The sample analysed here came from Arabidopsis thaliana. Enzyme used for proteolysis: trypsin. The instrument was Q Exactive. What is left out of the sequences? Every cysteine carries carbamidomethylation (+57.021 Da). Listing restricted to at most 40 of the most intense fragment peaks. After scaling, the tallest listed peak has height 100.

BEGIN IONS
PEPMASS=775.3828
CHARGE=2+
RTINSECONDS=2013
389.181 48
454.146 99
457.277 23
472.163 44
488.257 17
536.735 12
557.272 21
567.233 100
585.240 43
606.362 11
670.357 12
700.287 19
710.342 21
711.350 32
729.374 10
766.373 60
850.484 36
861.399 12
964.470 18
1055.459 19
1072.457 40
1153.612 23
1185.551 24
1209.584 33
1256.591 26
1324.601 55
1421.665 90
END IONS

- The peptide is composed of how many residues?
  14 amino acid residues.

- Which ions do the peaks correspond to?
  536.735 → b10^2
606.362 → y6
700.287 → b6
766.373 → prec-H2O^2
850.484 → y8
1072.457 → b10
1185.551 → b11
1209.584 → y11
1256.591 → b12
1324.601 → y12
1421.665 → y13

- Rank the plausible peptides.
  KPDDDEPFAGLAFK (0.99)

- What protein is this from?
  Elongation factor G, chloroplastic (CPEFG, Q9SI75), residues 389 to 402; it is shared, with other genes numbering 3.

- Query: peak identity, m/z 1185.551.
  m/z: 1185.551 | Ion: b11 | Description: the first 11 residues (KPDDDEPFAGL), charge 1+

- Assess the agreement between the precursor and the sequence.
  The mass error is +3.2 ppm, as the calculated m/z is 775.3803.